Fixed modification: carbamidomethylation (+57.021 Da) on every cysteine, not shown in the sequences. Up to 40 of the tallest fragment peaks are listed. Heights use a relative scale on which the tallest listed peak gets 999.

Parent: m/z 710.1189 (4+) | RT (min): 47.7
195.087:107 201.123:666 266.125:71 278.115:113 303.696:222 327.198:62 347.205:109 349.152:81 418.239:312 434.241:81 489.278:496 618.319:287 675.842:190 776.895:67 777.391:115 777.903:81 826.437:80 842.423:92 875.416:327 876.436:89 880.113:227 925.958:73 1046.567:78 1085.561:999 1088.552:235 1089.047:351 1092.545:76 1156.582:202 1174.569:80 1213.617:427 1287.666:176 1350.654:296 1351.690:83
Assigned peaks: y(3) +ATR 347.205 | y(4) +A 418.239 | y(5) +A 489.278 | y(6) +E 618.319 | y(9) +GAE 875.416 | y(11) +PL 1085.561 | y(12) +A 1156.582 | y(13) +G 1213.617 | y(14) +H 1350.654 | y(14)(2+) 675.842 | y(23)(2+) 1088.552 | b(2) +TV 201.123 | int(HG) 195.087 | int(HGA) 266.125 | int(GYG) 278.115 | int(GYGA) 349.152 | y(23)(2+)+i 1089.047
Matches:
1) TVIGYGAPTKGGTNAVHGAPLGAEEAAATR [highly likely]
Modified residues: none
Calculated mass: 2836.4468 Da
Mass error: -0.1 ppm
Cleavages seen: 11 of 29
From protein: Transketolase (tkt, Q8DW01)
Location: 243-272
Residues the ladder does not order: T1-V2, I3-A7, P8-V16, P20-L21, G22-E24, A28-R30

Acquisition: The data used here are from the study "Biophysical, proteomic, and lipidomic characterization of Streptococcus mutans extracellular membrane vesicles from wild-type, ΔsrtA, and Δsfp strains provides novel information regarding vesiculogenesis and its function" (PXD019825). The biological material was derived from Streptococcus mutans serotype C. The proteins underwent trypsin digestion. MS instrument: Q Exactive HF.